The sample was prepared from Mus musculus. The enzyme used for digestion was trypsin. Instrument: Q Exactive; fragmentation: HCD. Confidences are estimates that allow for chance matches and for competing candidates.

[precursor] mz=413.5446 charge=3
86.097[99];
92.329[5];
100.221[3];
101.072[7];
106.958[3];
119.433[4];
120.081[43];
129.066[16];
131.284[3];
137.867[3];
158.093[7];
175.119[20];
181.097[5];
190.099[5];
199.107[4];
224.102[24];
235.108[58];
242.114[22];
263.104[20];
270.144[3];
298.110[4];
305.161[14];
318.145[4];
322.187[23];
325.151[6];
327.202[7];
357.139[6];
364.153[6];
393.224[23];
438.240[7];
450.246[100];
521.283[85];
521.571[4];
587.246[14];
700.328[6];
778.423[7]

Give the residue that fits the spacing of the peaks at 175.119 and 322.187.
Gap: 147.068 | Match: phenylalanine (F) | Residue mass: 147.068

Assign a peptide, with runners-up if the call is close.
DFTPSGIAGAFR
Match confidence: 99%

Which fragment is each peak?
86.097 immonium L/I, 101.072 int(AG-CO), 120.081 immonium F, 129.066 int(AG), 158.093 y(1)-NH3, 175.119 y(1), 181.097 int(TP-H2O), 199.107 int(TP), 224.102 int(PSG-H2O), 235.108 a(2), 242.114 int(PSG), 263.104 b(2), 305.161 y(2)-NH3, 322.187 y(2), 364.153 b(3), 393.224 y(3), 438.240 y(9)²⁺, 450.246 y(4), 521.283 y(5), 587.246 b(6)-H2O, 700.328 b(7)-H2O, 778.423 y(8)

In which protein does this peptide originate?
ATP synthase F(0) complex subunit f, mitochondrial (Atp5mf, P56135), residues 28 to 39.

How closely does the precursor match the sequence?
The calculated m/z comes out at 413.5437, for an error of +2.3 ppm.